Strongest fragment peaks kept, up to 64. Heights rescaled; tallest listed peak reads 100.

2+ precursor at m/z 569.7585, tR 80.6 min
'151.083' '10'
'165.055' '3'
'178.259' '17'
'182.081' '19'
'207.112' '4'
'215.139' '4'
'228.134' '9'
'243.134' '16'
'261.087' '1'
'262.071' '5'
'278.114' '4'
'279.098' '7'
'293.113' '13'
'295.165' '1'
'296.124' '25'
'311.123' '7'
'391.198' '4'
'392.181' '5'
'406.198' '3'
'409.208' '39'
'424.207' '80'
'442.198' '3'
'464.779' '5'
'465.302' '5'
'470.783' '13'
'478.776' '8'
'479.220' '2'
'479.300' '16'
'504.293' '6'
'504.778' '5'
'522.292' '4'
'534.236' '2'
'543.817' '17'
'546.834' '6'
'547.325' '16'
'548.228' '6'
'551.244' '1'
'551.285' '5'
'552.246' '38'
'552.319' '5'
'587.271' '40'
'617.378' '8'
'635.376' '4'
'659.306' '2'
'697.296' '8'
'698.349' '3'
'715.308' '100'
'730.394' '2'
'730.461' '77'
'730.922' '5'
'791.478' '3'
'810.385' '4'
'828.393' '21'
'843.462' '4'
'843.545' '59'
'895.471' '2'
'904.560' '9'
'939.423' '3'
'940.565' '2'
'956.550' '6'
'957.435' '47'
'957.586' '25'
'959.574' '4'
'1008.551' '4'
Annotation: b6+ 715.308, y3+ 424.207, b8+ 957.435, y4+ 587.271, b5+ 552.246, b7+ 828.393, y1+ 182.081, LE internal 243.134, y2-H2O+ 293.113, b6-H2O+ 697.296, y2+ 311.123, b7-H2O+ 810.385, LE-CO internal 215.139, y3-H2O+ 406.198, b8-H2O+ 939.423, b5-H2O+ 534.236
Match: SYGPFYLEY
Est. probability: 99%
PTMs: none | Elemental formula: C57H71N9O16 | Calculated monoisotopic mass: 1137.5019 Da | Intensity explained: 46% | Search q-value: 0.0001 | From protein: AKT-interacting protein (AKTIP, Q9H8T0) | Species: Homo sapiens | Precursor neutral mass: 1137.502 Da | Order not shown by the fragments: S1-F5
Probable co-eluting peptide: SFIRLLLNY (2+), giving y2+ 296.124, y3+ 409.208, b4+ 504.293, y4+ 522.292, b5+ 617.378, y5+ 635.376, b6+ 730.461, y6+ 791.478, b7+ 843.545, y7+ 904.560, b8+ 957.586

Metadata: Material from Homo sapiens was analysed. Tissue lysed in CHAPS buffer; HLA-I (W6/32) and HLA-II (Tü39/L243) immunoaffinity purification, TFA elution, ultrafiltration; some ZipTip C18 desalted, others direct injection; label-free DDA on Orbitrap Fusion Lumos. The sample: material: brain tumor tissue; clinical group: medulloblastoma; extract: HLA class I immunoprecipitation (W6/32). Undigested sample; no protease applied. Mass spectrometer: Orbitrap Fusion Lumos. Fragmentation method: CID.